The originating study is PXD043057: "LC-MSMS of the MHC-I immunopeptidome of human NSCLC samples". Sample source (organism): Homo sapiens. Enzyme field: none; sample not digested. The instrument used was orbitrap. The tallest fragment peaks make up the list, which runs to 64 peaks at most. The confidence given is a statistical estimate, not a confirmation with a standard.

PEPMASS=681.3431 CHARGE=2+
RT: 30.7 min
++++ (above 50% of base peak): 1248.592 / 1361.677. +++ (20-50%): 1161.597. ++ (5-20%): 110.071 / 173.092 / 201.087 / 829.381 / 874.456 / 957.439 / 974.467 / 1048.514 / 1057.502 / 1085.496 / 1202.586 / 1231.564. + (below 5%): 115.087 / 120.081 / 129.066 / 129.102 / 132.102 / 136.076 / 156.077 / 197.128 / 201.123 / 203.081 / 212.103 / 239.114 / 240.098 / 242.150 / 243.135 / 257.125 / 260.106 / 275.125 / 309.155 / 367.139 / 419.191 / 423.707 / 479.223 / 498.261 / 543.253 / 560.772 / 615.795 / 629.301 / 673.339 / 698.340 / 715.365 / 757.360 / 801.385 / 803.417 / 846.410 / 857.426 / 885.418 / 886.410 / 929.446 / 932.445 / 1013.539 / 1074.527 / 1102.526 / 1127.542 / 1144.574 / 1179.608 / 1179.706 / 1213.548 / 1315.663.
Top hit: AEMRARMQQQL
Confidence: near certain, 99%
Other possibilities: none found
Modifications: none
Molecular formula: C54H96N20O17S2
Error: +0.9 ppm
Identified fragments: 132.102 y1, 173.092 a2, 201.087 b2, 242.150 y2-H2O, 243.135 y2-NH3, 423.707 b7++, 479.223 b8-NH3++, 543.253 b9-NH3++, 615.795 b10++, 698.340 b6-NH3, 715.365 b6, 803.417 y6, 829.381 b7-NH3, 846.410 b7, 857.426 y7-NH3, 874.456 y7, 957.439 b8-NH3, 974.467 b8, 1013.539 y8-NH3, 1074.527 a9, 1085.496 b9-NH3, 1102.526 b9, 1144.574 y9-NH3, 1161.597 y9, 1213.548 b10-NH3, 1361.677 precursor